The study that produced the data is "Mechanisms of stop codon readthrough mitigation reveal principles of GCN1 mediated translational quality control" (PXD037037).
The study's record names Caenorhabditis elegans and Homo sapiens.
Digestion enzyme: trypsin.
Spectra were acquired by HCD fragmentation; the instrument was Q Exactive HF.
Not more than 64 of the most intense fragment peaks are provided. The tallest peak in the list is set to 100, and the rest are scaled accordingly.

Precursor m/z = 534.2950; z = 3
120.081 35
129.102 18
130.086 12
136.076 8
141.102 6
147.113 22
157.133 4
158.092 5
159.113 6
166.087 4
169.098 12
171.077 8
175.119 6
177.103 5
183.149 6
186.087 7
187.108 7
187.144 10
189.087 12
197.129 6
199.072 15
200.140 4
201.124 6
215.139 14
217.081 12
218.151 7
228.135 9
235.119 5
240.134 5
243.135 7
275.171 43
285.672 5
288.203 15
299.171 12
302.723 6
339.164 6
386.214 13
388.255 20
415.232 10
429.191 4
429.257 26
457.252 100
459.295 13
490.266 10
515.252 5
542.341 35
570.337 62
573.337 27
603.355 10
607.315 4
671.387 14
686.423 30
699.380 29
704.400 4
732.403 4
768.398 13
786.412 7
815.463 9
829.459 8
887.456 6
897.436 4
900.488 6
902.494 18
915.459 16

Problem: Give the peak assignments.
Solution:
y1 147.113
y2 218.151
y3 275.171
y4 388.255
y5 459.295
y6 573.337
y7 686.423
y8 815.463
y9 902.494
b3²⁺ 158.092
b4 386.214
b5 457.252
b6 570.337
b6²⁺ 285.672
b7 699.380
b8 786.412
b9 915.459
b12²⁺ 607.315
y1-H2O 129.102
y1-NH3 130.086
y2-H2O 200.140
y2-NH3 201.124
b8-H2O 768.398
b9-H2O 897.436
a5 429.257
a6 542.341
a7 671.387
a9 887.456
internal NA 186.087
internal ES-CO 189.087
internal ES-H2O 199.072
internal LE-CO 215.139
internal ES 217.081
internal LN 228.135
internal LE 243.135
internal LNA 299.171

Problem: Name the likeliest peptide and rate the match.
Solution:
1. RASAALESELNAIGAK | almost certain

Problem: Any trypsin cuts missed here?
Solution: The chain stayed uncut after R1, which makes 1.

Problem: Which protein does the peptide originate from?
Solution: Cytochrome b-c1 complex subunit 1, mitochondrial (ucr-1, P98080, Caenorhabditis elegans), residues 94 to 109.

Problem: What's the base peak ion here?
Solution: m/z 457.252 represents b5, namely the first 5 residues (RASAA), charge 1+.

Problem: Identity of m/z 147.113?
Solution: m/z 147.113, ion y1, the last residue (K), charge 1+.